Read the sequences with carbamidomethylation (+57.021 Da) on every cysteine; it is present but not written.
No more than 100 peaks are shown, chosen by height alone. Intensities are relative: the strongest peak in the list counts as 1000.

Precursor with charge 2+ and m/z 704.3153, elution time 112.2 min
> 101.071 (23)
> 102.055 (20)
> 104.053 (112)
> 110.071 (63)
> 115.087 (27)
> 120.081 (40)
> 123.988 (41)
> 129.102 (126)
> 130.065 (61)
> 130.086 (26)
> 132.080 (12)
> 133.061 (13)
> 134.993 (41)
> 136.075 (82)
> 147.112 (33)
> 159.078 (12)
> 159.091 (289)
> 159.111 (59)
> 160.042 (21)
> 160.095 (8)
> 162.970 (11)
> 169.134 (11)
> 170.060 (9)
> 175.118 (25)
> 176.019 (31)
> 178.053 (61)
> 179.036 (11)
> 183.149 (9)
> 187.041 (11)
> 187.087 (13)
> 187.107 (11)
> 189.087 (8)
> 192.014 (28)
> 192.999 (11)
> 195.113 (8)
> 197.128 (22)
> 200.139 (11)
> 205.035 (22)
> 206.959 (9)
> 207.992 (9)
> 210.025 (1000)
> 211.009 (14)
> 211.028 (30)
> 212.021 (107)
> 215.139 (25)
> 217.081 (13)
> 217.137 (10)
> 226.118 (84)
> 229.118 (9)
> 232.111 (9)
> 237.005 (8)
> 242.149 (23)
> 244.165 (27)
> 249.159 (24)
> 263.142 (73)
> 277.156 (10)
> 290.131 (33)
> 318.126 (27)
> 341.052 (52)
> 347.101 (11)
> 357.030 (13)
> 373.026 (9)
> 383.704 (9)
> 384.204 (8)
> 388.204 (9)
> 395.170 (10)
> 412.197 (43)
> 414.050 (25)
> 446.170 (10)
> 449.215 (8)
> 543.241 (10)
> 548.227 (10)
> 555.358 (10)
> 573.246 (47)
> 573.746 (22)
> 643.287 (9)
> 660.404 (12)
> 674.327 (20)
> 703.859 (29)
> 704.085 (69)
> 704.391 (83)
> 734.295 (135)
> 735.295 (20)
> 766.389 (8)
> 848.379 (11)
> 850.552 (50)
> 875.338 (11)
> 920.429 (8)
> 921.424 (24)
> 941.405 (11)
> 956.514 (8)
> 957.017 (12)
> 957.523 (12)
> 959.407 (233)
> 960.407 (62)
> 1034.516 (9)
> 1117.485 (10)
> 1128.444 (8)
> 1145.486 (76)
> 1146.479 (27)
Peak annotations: 101.071 -> immonium Q | 102.055 -> immonium E | 104.053 -> immonium M | 159.091 -> immonium W | 160.095 -> immonium W isotope | 263.142 -> y2 | 347.101 -> int(CGE) | 388.204 -> b3 | 412.197 -> int(PQW) | 446.170 -> int(VCGE) | 543.241 -> int(PQWM) | 548.227 -> b4 | 573.246 -> b9^2+ | 573.746 -> b9^2+ isotope | 674.327 -> y5 | 734.295 -> b6 | 735.295 -> b6 isotope | 959.407 -> b8 | 960.407 -> b8 isotope | 1117.485 -> a9 | 1145.486 -> b9 | 1146.479 -> b9 isotope
Candidate: KCVCGEPQWMI (90%)
Elemental formula: C60H94N16O17S3
Precursor error: +1.1 ppm
Explained intensity: 30%
Cleavages seen: 5 of 10
Protein match: Salivary glue protein Sgs-7 (Sgs7, P02841)
Location: 64-74
Neutral mass: 1406.616 Da

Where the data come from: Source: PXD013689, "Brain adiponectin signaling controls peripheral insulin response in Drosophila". Origin (species): Drosophila melanogaster. Co-immunoprecipitation mass spectrometry was used to find endogenous interactors of the Drosophila adiponectin receptor (AdipoR). Myc-tagged AdipoR was pulled down with anti-Myc beads from larvae that express it ubiquitously. Wild-type larvae and larvae expressing an unrelated Myc-tagged seven-pass membrane protein (Smo-myc) served as negative controls, and co-expression with human adiponectin served as a positive control, each in triplicate. Experimental condition: material: whole larvae lysate; extract: anti-Myc immunoprecipitation. Proteins were subjected to digestion with trypsin. Measured on Q Exactive.